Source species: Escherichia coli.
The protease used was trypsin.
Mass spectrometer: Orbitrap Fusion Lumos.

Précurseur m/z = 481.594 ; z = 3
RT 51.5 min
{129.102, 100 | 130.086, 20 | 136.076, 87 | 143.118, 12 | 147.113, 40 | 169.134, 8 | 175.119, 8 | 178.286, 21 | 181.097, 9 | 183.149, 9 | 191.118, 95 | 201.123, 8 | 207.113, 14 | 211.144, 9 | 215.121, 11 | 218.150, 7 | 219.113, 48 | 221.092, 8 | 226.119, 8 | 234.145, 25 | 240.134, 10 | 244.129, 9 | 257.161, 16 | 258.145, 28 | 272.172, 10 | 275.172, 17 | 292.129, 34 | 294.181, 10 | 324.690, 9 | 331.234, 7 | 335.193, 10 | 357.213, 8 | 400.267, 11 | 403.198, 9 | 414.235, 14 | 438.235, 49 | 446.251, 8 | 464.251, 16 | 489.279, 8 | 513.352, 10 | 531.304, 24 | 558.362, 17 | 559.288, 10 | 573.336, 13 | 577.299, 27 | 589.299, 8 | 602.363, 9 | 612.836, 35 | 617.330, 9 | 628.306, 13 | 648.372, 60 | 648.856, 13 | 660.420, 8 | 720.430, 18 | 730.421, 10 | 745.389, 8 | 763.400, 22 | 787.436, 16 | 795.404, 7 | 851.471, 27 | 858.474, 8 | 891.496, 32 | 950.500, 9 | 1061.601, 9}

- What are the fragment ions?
  129.102 y1-H2O; 130.086 y1-NH3; 136.076 immonium Y; 147.113 y1; 183.149 internal-PI-CO; 191.118 a2; 211.144 internal-PI; 219.113 b2; 221.092 internal-YG; 244.129 internal-KD; 257.161 y2-H2O; 258.145 y2-NH3; 275.172 y2; 292.129 internal-YQ; 324.690 y5++; 357.213 internal-IKD; 414.235 internal-GIKD; 438.235 y3; 446.251 y7++; 531.304 y9++; 612.836 y10++; 648.372 y5; 745.389 y6-H2O; 763.400 y6; 795.404 b7; 891.496 y7; 1061.601 y9

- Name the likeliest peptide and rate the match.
  * FAYGIKDPIYQK, probability 0.99

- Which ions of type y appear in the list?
  y1, y2, y3, y5, y6, y7, y9 and y10.

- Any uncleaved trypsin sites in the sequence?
  1, on the C-terminal side of K6.

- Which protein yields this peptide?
  Signal peptidase I (lepB, P00803), residues 107 to 118.